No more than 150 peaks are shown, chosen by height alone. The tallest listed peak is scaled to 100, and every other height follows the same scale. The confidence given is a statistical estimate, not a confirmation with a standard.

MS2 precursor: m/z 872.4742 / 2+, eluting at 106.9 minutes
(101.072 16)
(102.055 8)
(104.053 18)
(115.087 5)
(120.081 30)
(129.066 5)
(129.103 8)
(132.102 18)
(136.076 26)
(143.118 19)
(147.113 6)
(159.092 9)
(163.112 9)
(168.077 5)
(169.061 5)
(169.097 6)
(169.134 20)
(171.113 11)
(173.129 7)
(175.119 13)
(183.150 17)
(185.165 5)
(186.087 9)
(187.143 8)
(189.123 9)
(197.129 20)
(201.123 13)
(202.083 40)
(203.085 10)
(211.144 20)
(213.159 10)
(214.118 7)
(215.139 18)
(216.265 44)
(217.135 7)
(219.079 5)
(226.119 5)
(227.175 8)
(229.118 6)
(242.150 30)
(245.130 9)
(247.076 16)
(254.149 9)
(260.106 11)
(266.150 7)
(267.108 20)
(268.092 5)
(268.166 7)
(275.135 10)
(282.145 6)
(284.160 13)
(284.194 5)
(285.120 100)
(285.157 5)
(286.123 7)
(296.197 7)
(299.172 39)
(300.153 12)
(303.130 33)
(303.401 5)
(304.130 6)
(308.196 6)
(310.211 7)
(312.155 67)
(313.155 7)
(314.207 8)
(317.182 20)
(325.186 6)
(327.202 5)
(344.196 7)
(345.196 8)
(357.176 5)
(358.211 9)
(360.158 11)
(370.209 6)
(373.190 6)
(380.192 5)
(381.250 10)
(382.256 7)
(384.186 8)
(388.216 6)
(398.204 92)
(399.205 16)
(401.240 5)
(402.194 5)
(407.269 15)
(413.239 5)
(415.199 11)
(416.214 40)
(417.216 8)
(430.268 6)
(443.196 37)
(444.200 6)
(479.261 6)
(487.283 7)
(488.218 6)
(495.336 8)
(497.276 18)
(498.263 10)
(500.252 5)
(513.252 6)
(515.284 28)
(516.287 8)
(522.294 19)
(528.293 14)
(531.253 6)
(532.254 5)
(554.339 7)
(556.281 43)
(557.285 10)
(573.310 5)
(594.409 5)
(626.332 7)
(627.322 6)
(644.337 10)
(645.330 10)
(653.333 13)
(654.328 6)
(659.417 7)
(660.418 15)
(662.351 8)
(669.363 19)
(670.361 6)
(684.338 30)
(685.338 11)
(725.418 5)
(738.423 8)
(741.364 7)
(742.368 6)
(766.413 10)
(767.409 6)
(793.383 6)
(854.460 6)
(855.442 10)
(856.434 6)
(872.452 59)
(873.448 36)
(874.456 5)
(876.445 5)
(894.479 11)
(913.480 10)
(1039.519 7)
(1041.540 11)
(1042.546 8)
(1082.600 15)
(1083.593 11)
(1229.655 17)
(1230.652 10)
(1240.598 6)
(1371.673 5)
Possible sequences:
- NSTIVFPLPVDMLQGI | confident, 99%
Molecular formula: C80H130N18O23S | Calculated monoisotopic mass: 1742.9277 Da | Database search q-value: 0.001 | Protein's organism: Mus musculus | Measured neutral mass: 1742.934 Da | Cleavage: one end was not made by the enzyme
Ions assigned: immonium Q = 101.072, immonium M = 104.053, immonium F = 120.081, y1 = 132.102, y2-H2O = 171.113, y2 = 189.123, b2 = 202.083, b2 13C = 203.085, a3 = 275.135, b3-H2O = 285.120, b3-H2O 13C = 286.123, TIV-H2O internal = 296.197, y3-H2O = 299.172, y3-NH3 = 300.153, b3 = 303.130, b3 13C = 304.130, PLP internal = 308.196, LPV internal = 310.211, PVD internal = 312.155, TIV internal = 314.207, y3 = 317.182, VFP internal = 344.196, FPL internal = 358.211, DML internal = 360.158, MLQ internal = 373.190, b4-H2O = 398.204, b4-H2O 13C = 399.205, STIV internal = 401.240, PLPV internal = 407.269, y4-NH3 = 413.239, b4 = 416.214, b4 13C = 417.216, y4 = 430.268, PVDM internal = 443.196, PVDM internal 13C = 444.200, DMLQ internal = 488.218, b5-H2O = 497.276, b5-NH3 = 498.263, b5 = 515.284, b5 13C = 516.287, PLPVD internal = 522.294, PVDML internal = 556.281, PVDML internal 13C = 557.285, b6-H2O = 644.337, b6-NH3 = 645.330, PLPVDM internal = 653.333, b6 = 662.351, PVDMLQ internal = 684.338, PVDMLQ internal 13C = 685.338, y10 = 1082.600, y11 = 1229.655, y11 13C = 1230.652

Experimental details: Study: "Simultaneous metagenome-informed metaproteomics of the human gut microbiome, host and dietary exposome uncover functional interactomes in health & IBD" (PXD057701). The study's record names Homo sapiens and Mus musculus. The sample was digested using trypsin. Fragmentation = HCD.